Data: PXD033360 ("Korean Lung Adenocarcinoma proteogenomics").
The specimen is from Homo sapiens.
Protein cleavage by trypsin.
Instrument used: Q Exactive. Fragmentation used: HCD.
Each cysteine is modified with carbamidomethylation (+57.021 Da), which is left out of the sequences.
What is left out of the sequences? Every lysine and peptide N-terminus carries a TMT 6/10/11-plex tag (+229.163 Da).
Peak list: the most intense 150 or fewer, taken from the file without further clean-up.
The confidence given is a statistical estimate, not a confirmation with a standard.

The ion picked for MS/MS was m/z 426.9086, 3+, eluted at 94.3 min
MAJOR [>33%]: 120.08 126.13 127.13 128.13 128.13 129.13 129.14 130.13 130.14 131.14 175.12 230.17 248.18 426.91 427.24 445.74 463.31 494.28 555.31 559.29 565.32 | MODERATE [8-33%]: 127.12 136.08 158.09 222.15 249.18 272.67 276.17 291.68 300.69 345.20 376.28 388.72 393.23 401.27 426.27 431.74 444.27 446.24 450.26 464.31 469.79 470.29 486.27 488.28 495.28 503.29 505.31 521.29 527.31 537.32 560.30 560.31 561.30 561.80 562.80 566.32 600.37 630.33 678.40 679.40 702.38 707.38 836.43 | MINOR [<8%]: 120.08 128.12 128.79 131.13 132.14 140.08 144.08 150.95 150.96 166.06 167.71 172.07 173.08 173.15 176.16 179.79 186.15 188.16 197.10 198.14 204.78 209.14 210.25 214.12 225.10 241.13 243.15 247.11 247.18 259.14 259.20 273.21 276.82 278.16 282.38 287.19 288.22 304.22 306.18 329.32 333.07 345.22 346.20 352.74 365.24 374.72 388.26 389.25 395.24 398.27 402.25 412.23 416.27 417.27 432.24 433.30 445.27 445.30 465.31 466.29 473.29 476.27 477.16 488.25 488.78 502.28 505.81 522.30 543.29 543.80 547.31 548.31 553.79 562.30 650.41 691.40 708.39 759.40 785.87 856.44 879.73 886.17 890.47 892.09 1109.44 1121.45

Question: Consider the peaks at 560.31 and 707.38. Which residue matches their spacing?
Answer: A gap of 147.07 fits phenylalanine (F), residue mass 147.07.

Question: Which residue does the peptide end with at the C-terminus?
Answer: It is arginine (R).

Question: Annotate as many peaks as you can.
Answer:
175.12  y1
276.17  y2
389.25  y3
503.29  y4
560.31  y5
707.38  y6
836.43  y7
287.19  b1
222.15  b2^2
388.72  b5^2
890.47  b6
445.74  b6^2
502.28  b7^2
158.09  y1-17
259.14  y2-17
486.27  y4-17
543.29  y5-17
555.31  b3-17
278.16  b3-17^2
702.38  b4-17
759.40  b5-17
543.80  b8-18^2
259.20  a1
426.91  parent^3
120.08  imm. F
230.17  whole tag
126.13  reporter
127.12  reporter
127.13  reporter
128.12  reporter
128.13  reporter
128.13  reporter
129.13  reporter
129.14  reporter
130.13  reporter
130.14  reporter
131.13  reporter
131.14  reporter
132.14  reporter M+1
427.24  parent^3 M+1
446.24  b6^2 M+1
708.39  y6 M+1

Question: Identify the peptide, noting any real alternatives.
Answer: GREFGNLTR [firm, 99%]

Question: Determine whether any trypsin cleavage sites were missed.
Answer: 1 in total, after R2.

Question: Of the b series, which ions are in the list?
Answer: b1, b2, b5, b6 and b7.